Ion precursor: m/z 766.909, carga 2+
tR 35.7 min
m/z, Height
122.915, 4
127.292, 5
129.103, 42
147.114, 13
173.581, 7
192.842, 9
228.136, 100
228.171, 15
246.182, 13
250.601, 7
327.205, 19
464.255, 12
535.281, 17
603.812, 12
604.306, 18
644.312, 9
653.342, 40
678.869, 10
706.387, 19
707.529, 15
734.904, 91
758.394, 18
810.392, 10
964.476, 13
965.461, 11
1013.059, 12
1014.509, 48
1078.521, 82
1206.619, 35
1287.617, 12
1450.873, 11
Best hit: INVKNEELEAM(ox)VK (0.99)
PTMs: oxidation on M11; Calculated monoisotopic mass: 1531.7916 Da; Matched intensity: 85%; Backbone bonds with an ion: 8 of 12; Neutral mass: 1531.803 Da
Marked peaks: 228.136 is b2, 734.904 is precursor-CH4SO++, 1078.521 is y9, 1014.509 is y9-CH4SO, 129.103 is y1-H2O, 653.342 is y11++, 1206.619 is y10, 706.387 is y6, 327.205 is b3, 758.394 is precursor-NH3++, 535.281 is b9++, 228.171 is y2-H2O, 964.476 is y8, 246.182 is y2, 147.114 is y1, 603.812 is y10++, 464.255 is y4, 1287.617 is b11, 810.392 is b7-NH3, 644.312 is b11++

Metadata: This sample is of Homo sapiens origin. Protein cleavage by trypsin. The data were collected using HCD fragmentation.